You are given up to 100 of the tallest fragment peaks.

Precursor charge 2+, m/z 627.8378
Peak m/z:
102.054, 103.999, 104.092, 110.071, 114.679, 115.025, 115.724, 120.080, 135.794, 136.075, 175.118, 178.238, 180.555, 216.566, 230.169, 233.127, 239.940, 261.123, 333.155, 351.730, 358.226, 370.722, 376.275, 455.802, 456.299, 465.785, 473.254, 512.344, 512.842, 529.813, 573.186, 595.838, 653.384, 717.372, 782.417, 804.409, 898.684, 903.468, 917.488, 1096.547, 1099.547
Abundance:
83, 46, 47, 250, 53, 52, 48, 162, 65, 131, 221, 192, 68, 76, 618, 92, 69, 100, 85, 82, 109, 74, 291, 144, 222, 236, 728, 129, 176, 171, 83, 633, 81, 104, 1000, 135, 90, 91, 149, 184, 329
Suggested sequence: [TMT6plex]-QDPSFLYR 95%
Mods: a TMT 6/10/11-plex tag on the N-terminus | Molecular formula: C55[13C]4H88N13[15N]O16 | Calculated monoisotopic mass: 1253.6607 Da | Share of listed intensity explained: 42% | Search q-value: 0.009 | Protein: Adaptor related protein complex 5 subunit zeta 1 (AP5Z1, A0ABI7WGP9) | Location: 380-387 | Species: Felis catus | Residues the ladder does not order: P3-F5
Identified fragments:
* 175.118 = y1
* 782.417 = y6
* 358.226 = b1
* 473.254 = b2
* 804.409 = b5
* 917.488 = b6
* 120.080 = imm F
* 136.075 = imm Y
* 230.169 = tag ion

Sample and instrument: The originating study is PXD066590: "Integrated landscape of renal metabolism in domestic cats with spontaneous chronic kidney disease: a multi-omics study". Material from Felis catus was analysed. Experimental condition: material: kidney cortex. Protease used: trypsin. The mass spectrometer was Orbitrap Fusion Lumos.